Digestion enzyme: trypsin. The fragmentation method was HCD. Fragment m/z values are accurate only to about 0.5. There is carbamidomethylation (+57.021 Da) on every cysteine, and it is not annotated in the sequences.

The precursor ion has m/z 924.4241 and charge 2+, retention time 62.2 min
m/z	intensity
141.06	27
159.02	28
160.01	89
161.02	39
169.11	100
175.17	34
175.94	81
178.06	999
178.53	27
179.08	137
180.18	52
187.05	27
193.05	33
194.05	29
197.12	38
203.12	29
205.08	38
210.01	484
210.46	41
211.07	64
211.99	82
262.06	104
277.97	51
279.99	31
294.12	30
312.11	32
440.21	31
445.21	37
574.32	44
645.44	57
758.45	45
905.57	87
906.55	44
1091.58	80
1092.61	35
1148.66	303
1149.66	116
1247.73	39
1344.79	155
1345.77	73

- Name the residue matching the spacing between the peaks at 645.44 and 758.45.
  The gap is 113.01, which matches leucine or isoleucine (L/I), residue mass 113.08.

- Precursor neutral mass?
  Neutral mass: 1846.834 Da; formula: (m/z − 1.00728) × 2.

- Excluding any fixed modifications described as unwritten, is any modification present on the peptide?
  No modification to report.

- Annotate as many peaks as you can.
  159.02 = a2; 169.11 = b2-H2O; 175.17 = y1; 187.05 = b2; 445.21 = y5; 574.32 = y6; 645.44 = y7; 758.45 = y8; 905.57 = y9; 906.55 = y9 M+1; 1091.58 = y11; 1092.61 = y11 M+1; 1148.66 = y12; 1149.66 = y12 M+1; 1247.73 = y13; 1344.79 = y14; 1345.77 = y14 M+1

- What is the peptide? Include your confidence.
    ADDSDPVGGEFLAEGGGVR [99%]

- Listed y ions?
  y1, y5, y6, y7, y8, y9, y11, y12, y13 and y14.

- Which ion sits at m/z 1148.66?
  The signal at m/z 1148.66 corresponds to y12, namely the last 12 residues (GGEFLAEGGGVR), charge 1+.